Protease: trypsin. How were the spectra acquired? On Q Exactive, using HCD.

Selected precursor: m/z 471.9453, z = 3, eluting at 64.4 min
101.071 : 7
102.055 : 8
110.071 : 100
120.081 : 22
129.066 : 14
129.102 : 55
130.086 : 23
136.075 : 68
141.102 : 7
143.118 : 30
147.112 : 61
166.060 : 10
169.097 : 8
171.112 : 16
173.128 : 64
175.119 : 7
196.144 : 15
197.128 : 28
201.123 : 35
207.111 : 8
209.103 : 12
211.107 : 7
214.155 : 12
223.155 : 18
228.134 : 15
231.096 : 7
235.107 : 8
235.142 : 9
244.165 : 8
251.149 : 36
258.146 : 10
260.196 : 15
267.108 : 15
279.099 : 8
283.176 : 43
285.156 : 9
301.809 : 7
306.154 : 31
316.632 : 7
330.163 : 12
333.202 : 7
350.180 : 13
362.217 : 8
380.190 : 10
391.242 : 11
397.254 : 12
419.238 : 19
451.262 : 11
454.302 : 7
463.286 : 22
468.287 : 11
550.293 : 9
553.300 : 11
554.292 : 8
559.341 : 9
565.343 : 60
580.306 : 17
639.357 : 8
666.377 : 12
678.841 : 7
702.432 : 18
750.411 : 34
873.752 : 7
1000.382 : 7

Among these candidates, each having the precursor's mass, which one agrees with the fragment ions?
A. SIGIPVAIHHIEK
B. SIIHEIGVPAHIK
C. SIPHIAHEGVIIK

Choice B (SIIHEIGVPAHIK).

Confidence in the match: high
Annotated peaks: 110.071 -> immonium H, 173.128 -> a(2), 147.112 -> y(1), 565.343 -> y(5), 129.102 -> y(1)-H2O, 283.176 -> y(5)++, 251.149 -> internal IH, 201.123 -> b(2), 750.411 -> b(7), 306.154 -> internal PAH, 143.118 -> internal IG-CO, 197.128 -> internal VP, 130.086 -> y(1)-NH3, 419.238 -> internal PAHI, 223.155 -> internal IH-CO, 580.306 -> b(5), 171.112 -> internal IG, 260.196 -> y(2), 267.108 -> internal HE, 397.254 -> y(3), 209.103 -> internal AH, 451.262 -> b(4), 468.287 -> y(4), 380.190 -> internal IHE, 169.097 -> internal PA, 102.055 -> immonium E, 141.102 -> internal PA-CO